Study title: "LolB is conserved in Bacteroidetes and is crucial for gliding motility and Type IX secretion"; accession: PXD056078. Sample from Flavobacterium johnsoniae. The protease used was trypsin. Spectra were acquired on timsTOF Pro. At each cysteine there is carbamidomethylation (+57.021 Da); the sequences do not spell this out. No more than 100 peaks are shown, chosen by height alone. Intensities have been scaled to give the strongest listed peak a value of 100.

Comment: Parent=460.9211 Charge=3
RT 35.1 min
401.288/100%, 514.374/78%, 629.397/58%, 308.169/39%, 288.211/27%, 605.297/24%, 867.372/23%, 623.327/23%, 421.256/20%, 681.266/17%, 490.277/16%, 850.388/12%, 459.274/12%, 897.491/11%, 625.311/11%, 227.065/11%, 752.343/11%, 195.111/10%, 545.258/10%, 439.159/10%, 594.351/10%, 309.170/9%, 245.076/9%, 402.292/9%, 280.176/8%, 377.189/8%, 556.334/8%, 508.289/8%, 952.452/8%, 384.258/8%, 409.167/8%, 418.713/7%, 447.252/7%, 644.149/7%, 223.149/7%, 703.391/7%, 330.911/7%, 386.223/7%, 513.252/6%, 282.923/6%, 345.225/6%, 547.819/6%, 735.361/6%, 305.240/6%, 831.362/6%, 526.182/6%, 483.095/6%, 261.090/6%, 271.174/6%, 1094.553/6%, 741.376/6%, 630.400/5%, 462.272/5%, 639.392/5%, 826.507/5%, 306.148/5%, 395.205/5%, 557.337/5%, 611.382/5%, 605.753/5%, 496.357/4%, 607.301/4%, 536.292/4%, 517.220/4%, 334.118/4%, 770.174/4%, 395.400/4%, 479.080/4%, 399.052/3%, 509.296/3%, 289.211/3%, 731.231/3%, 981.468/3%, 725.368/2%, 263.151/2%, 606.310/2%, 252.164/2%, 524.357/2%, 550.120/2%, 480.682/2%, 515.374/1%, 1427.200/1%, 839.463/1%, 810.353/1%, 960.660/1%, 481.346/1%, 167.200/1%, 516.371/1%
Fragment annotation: y(3) = 401.288 | y(4) = 514.374 | y(5) = 629.397 | b(3) = 308.169 | b(4) = 421.256 | b(5) = 508.289 | b(6) = 623.327 | b(7) = 752.343 | b(8) = 867.372 | y(2)-17 = 271.174 | y(3)-17 = 384.258 | y(4)-18 = 496.357 | y(5)-18 = 611.382 | b(5)-18 = 490.277 | b(6)-18 = 605.297 | a(3) = 280.176 | internal-DE-18 = 227.065 | internal-DE = 245.076 | b(3) 13C = 309.170 | y(3) 13C = 402.292 | b(5) 13C = 509.296 | y(4) 13C = 515.374 | y(5) 13C = 630.400
Proposed sequence: GHILSDEDLIIR
Confidence: 0.99
Alternatives: -
Modified residues: none
Chemical formula: C60H101N17O20
Calculated monoisotopic mass: 1379.7409 Da
Mass error: +0.4 ppm
Explained intensity: 56%
Bond coverage: 7 of 11
Organism: Flavobacterium johnsoniae
Precursor neutral mass: 1379.741 Da